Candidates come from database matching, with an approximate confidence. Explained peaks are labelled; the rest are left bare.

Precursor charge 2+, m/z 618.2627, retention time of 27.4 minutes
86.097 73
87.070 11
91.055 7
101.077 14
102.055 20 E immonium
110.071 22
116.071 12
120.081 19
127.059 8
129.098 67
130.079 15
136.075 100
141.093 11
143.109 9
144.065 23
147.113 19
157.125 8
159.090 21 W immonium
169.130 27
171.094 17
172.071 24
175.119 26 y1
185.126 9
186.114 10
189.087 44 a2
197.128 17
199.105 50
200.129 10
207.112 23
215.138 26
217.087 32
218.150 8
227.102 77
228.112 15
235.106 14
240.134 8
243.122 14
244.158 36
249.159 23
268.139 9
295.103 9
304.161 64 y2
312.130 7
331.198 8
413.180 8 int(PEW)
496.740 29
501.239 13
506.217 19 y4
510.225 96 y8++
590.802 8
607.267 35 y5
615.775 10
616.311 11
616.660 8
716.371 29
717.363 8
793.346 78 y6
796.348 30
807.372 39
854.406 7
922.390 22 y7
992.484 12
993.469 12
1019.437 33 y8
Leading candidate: DTPEWTSDER (prob. 99%)
Chemical formula: C51H74N14O22 | Monoisotopic mass: 1234.5102 Da | Precursor mass error: +0.5 ppm | Bond coverage: 7 of 9 | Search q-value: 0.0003 | Order not shown by the fragments: D1-T2, S7-D8

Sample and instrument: The sample material stems from Musa AAB Group. Recorded for this sample: material: fruit pulp; extract: phenol extraction, ammonium acetate precipitation, tryptic digest. Proteins were cut into peptides with trypsin. Data were collected on Q Exactive.